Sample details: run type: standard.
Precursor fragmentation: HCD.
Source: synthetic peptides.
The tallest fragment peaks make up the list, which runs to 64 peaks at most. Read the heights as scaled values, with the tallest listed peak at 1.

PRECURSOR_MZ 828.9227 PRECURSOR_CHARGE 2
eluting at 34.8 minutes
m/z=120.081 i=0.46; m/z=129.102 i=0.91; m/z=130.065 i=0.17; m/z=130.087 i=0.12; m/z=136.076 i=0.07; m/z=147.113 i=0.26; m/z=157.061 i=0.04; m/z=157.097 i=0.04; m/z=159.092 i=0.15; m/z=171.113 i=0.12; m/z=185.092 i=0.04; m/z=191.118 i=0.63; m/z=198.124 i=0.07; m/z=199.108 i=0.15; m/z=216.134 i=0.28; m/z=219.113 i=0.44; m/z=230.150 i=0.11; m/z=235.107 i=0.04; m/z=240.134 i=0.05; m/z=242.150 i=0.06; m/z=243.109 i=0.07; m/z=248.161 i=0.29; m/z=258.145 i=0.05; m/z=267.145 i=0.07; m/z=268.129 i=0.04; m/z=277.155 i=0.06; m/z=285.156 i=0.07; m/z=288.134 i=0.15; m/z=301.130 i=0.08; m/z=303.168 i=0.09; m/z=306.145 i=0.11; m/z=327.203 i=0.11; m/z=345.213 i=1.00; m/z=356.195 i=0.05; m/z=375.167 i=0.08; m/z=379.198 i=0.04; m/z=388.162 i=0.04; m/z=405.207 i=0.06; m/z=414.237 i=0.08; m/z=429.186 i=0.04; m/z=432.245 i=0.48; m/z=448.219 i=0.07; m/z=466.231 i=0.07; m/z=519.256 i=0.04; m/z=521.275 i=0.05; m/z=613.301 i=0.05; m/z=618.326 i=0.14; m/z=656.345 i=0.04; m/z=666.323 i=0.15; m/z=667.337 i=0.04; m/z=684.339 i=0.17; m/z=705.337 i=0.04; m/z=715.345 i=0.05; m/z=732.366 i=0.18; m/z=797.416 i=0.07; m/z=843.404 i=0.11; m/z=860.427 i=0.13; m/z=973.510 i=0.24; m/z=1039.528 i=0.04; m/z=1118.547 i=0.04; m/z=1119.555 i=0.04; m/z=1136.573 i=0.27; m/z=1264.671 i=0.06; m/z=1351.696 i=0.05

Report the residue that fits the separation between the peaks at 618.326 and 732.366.
The residue mass of asparagine (N) is 114.043, which matches the gap of 114.040.

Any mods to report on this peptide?
No reportable modification.

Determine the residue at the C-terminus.
Lysine (K).

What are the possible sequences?
AFSSKYLQNWSPTK (0.99)

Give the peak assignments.
120.081 imm F | 129.102 y1-H2O | 130.087 y1-NH3 | 136.076 imm Y | 147.113 y1 | 157.097 SP-CO internal | 159.092 imm W | 171.113 PT-CO internal | 185.092 SP internal | 191.118 a2 | 198.124 SK-H2O internal | 199.108 PT internal | 216.134 SK internal | 219.113 b2 | 230.150 y2-H2O | 235.107 FS internal | 242.150 LQ internal | 243.109 QN internal | 248.161 y2 | 277.155 YL internal | 285.156 SSK-H2O internal | 288.134 b3-H2O | 301.130 NW internal | 303.168 SSK internal | 306.145 b3 | 327.203 y3-H2O | 345.213 y3 | 356.195 LQN internal | 375.167 b4-H2O | 379.198 SKY internal | 388.162 NWS internal | 414.237 y4-H2O | 429.186 QNW internal | 432.245 y4 | 466.231 SSKY internal | 519.256 YLQN internal | 521.275 b5 | 613.301 b10²⁺ | 618.326 y5 | 656.345 a6 | 666.323 b6-H2O | 684.339 b6 | 715.345 y6-NH3 | 732.366 y6 | 797.416 b7 | 843.404 y7-NH3 | 860.427 y7 | 973.510 y8 | 1039.528 b9 | 1119.555 y9-NH3 | 1136.573 y9 | 1264.671 y10 | 1351.696 y11

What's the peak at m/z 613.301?
m/z 613.301 is due to b10²⁺, that is, the first 10 residues (AFSSKYLQNW), charge 2+.

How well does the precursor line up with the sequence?
The theoretical value, m/z 828.9227, yields a relative error of +0.1 ppm.